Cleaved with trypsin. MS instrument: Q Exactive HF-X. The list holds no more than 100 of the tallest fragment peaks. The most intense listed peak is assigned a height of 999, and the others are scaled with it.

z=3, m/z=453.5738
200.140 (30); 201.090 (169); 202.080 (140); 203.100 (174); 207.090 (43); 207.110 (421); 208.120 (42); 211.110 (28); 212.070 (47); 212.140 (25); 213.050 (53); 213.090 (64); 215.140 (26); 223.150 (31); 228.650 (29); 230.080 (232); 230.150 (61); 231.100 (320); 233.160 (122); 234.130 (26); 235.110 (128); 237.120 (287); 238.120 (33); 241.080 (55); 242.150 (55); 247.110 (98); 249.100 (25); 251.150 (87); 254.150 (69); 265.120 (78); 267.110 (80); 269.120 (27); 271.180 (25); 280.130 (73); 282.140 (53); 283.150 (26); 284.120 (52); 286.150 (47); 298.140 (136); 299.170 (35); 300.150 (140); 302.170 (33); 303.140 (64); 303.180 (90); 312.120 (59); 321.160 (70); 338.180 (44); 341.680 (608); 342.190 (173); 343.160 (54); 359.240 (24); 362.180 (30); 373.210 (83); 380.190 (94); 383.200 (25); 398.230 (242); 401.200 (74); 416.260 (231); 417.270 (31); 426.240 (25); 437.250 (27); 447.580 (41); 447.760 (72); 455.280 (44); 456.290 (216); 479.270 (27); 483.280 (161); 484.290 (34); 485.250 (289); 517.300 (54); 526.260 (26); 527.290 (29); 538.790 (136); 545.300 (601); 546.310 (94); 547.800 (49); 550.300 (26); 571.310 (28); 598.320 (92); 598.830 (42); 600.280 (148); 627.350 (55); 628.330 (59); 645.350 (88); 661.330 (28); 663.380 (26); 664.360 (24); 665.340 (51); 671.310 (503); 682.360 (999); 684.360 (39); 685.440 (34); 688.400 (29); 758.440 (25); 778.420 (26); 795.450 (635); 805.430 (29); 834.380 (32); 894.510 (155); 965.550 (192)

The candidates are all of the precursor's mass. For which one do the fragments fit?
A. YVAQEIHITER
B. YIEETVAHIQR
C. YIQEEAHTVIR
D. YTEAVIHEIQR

Option D, YTEAVIHEIQR.

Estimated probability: 0.99
Assigned peaks: a2 at 237.120, int IQ at 242.150, b2-H2O at 247.110, int IH at 251.150, b2 at 265.120, int HE at 267.110, y2-NH3 at 286.150, y2 at 303.180, y5^2+ at 341.680, int IHE-H2O at 362.180, int IHE at 380.190, y6^2+ at 398.230, int TEAV at 401.200, y3 at 416.260, y7^2+ at 447.760, y8^2+ at 483.280, y4-H2O at 527.290, y9-H2O^2+ at 538.790, y4 at 545.300, y9^2+ at 547.800, y10^2+ at 598.320, y5-H2O at 664.360, y5-NH3 at 665.340, y5 at 682.360, y6-NH3 at 778.420, y6 at 795.450, y7 at 894.510, y8 at 965.550